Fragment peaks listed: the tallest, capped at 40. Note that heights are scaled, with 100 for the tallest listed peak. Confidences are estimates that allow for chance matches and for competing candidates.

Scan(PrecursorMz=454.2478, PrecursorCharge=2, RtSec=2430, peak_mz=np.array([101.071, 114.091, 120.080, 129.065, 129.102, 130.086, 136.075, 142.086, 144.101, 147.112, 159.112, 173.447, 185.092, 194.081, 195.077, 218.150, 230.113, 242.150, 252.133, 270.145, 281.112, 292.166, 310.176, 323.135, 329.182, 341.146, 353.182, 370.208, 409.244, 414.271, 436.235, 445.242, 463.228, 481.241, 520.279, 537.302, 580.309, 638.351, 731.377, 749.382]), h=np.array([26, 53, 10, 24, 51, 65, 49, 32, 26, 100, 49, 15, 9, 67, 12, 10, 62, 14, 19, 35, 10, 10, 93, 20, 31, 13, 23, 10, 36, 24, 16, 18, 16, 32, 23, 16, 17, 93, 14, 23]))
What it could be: {"(+27.99)-LQTQVYK": "highly likely, 90%"}
Mods: formylation on the N-terminus; Calculated mass: 906.4811 Da; Backbone bonds with an ion: 6 of 6; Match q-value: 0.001; Neutral mass: 906.481 Da
What each peak is: 147.112 is y1, 638.351 is y5, 310.176 is y2, 130.086 is y1-NH3, 230.113 is internal QT, 114.091 is a1, 129.102 is y1-H2O, 136.075 is Y immonium, 409.244 is y3, 270.145 is b2, 142.086 is b1, 481.241 is b4-H2O, 329.182 is internal TQV, 101.071 is Q immonium, 520.279 is y4-NH3, 749.382 is y6-NH3, 353.182 is b3-H2O, 252.133 is b2-H2O, 445.242 is precursor-H2O^2, 580.309 is b5-H2O, 537.302 is y4, 242.150 is a2, 292.166 is y2-H2O

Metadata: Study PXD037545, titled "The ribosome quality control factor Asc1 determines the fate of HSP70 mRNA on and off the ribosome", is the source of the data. Sample origin: Saccharomyces cerevisiae. Sample details: strain: BY4741; material: cell lysate; genotype: Asc1-3xFLAG tagged; treatment: heat shock 42°C; time: 1 h; medium: YPD; extract: anti-FLAG immunoprecipitation. The peptides come from proteins digested with trypsin. Acquisition instrument: Orbitrap Fusion.